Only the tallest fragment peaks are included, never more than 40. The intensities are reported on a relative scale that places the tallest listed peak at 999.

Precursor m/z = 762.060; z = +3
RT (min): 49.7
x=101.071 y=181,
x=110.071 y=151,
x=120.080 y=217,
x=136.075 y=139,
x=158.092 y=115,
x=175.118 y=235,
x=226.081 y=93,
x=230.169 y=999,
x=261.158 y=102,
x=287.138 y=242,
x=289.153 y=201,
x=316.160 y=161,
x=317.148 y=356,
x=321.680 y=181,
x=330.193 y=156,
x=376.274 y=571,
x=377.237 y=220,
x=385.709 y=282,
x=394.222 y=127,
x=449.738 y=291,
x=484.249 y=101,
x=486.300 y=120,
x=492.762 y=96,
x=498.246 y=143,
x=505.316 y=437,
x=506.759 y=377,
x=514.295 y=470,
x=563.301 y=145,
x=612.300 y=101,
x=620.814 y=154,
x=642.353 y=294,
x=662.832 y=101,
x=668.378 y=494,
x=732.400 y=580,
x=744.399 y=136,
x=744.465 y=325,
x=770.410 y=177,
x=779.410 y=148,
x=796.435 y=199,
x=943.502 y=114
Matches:
  (+229.16)-FHQQQNLDTFQYEK(+229.16) (prob. 99%)
Mods: a TMT 6/10/11-plex tag on the N-terminus and a TMT 6/10/11-plex tag on K14
Calculated monoisotopic mass: 2283.1690 Da
Intensity explained: 69%
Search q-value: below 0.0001
Protein match: E3 ubiquitin-protein ligase RNF213 (Rnf213, E9Q555)
Protein positions: 2135-2148
Organism: Mus musculus
Observed mass: 2283.158 Da
Peak assignments:
imm. Q 101.071
imm. H 110.071
imm. F 120.080
imm. Y 136.075
whole tag 230.169
b3^2 321.680
y1 376.274
b1 377.237
b4^2 385.709
b5^2 449.738
internal QQNL 484.249
a2 486.300
b6-17^2 498.246
y2 505.316
b6^2 506.759
b2 514.295
b7^2 563.301
b8-17^2 612.300
b8^2 620.814
b3 642.353
y3 668.378
b4 770.410
y4-17 779.410
y4 796.435
y5 943.502

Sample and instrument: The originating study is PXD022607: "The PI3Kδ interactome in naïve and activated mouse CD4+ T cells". Sample species: Mus musculus. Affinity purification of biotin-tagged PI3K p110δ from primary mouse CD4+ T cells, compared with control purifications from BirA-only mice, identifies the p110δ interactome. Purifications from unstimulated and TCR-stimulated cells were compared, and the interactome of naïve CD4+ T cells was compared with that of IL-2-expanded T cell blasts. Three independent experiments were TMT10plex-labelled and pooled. Sample details: material: CD4+ T cell blasts; extract: streptavidin affinity purification; mixed: p110δ-AviTag vs control pull-down, unstimulated vs TCR-stimulated. Proteins were digested with trypsin. These are HCD spectra acquired on Q Exactive Plus.